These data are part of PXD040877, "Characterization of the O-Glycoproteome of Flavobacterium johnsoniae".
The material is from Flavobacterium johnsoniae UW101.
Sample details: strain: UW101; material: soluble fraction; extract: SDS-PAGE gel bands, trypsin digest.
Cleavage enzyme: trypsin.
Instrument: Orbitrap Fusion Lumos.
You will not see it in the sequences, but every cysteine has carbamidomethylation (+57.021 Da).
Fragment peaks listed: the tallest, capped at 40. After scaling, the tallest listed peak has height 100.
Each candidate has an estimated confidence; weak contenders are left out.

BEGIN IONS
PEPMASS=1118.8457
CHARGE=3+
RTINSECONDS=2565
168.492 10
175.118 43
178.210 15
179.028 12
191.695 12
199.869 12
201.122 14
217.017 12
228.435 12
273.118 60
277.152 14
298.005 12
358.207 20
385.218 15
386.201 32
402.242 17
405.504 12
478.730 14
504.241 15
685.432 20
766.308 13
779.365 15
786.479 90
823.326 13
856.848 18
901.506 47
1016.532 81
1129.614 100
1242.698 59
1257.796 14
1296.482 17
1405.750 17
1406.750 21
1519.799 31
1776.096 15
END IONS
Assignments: 175.118 = y1 +R, 402.242 = y3 +NI, 685.432 = y6 +GLI, 786.479 = y7 +T, 901.506 = y8 +D, 1016.532 = y9 +D, 1129.614 = y10 +L, 1242.698 = y11 +L, 1405.750 = y12 +Y, 1519.799 = y13 +N, 273.118 = b3 +TGN, 386.201 = b4 +L, 385.218 = y3-NH3, 358.207 = a4, 277.152 = LY internal, 1406.750 = y12 M+1
Best candidate: TGNLYDNKDFM(+15.99)M(+15.99)NCVNYLLDDTGLINIR (very likely)
Formula: C143H224N38O49S3
Calculated monoisotopic mass: 3353.5366 Da
Precursor mass error: -6.4 ppm
Matched intensity: 72%
Backbone bonds with an ion: 12 of 27
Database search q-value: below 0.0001
Species: Flavobacterium johnsoniae
Measured neutral mass: 3353.515 Da